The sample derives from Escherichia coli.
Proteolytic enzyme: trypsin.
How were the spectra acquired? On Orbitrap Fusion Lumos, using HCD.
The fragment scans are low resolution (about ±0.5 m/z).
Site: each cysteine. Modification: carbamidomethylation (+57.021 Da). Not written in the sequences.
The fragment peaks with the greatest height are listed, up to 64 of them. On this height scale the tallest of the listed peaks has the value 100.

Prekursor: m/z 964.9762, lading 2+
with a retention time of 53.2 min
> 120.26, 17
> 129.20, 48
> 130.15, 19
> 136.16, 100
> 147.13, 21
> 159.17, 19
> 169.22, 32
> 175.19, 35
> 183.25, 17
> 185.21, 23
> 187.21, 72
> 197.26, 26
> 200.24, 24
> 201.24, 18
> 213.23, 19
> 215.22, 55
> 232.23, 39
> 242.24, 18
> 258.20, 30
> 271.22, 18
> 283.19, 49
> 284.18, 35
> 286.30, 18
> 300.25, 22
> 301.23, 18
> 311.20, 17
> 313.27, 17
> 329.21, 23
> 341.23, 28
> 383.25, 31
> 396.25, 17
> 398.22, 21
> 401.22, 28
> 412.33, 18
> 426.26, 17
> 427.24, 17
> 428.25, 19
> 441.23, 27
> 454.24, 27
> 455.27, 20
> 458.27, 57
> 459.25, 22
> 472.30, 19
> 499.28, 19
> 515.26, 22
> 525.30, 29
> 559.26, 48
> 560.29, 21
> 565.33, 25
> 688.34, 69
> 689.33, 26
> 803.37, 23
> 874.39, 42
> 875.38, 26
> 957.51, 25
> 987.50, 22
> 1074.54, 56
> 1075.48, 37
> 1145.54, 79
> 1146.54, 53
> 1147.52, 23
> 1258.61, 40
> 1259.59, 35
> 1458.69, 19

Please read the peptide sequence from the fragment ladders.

The neutral mass is 1927.938 Da for the 2+ precursor at m/z 964.9762.

Here is the y series, read from the C-terminus and starting from water plus a proton (19.018):
y1 175.19: +156.17 = R
y2 232.23: +57.04 = G
y4 458.27: +226.04 = a gap that could be E + P, or L/I + L/I
y5 559.26: +100.99 = T
y6 688.34: +129.08 = E
y7 803.37: +115.03 = D
y8 874.39: +71.02 = A
y9 987.50: +113.11 = L/I
y10 1074.54: +87.04 = S
y11 1145.54: +71.00 = A
y12 1258.61: +113.07 = L/I
Interval from the last y ion to the full peptide (MH+): 670.34 = a gap of unknown composition

b series | from N-terminus | start H+ (1.007):
b2 215.22: +214.21 = a gap that could be D + V, or L/I + T
b3 286.30: +71.08 = A
b4 401.22: +114.92 = D
b5 472.30: +71.08 = A

b 472.30 plus y 1258.61 differs from the neutral mass plus two protons by 199.04 = a gap that could be A + K/Q

Together the steps give {214.21}ADA{199.04}LASLADET{226.04}GR, with each open stretch written as its mass. L = Leu or Ile.

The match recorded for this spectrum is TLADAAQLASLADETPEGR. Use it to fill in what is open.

TL weighs 214.132, for the gap of 214.21.
AQ weighs 199.096, for the gap of 199.04.
PE weighs 226.095, for the gap of 226.04.
Total: 1927.949 Da calculated, 1927.938 Da from the precursor.

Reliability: 90%
Peak labels: y1+ = 175.19, a2+ = 187.21, b2-H2O+ = 197.26, b2+ = 215.22, y2+ = 232.23, a3+ = 258.20, b3+ = 286.30, b4-H2O+ = 383.25, b4+ = 401.22, y4-NH3+ = 441.23, b5-H2O+ = 454.24, y4+ = 458.27, y4+ 13C = 459.25, b5+ = 472.30, a6+ = 515.26, b6-H2O+ = 525.30, y5+ = 559.26, y5+ 13C = 560.29, y6+ = 688.34, y6+ 13C = 689.33, y7+ = 803.37, y8+ = 874.39, y8+ 13C = 875.38, y9+ = 987.50, y10+ = 1074.54, y10+ 13C = 1075.48, y11+ = 1145.54, y11+ 13C = 1146.54, y12+ = 1258.61, y12+ 13C = 1259.59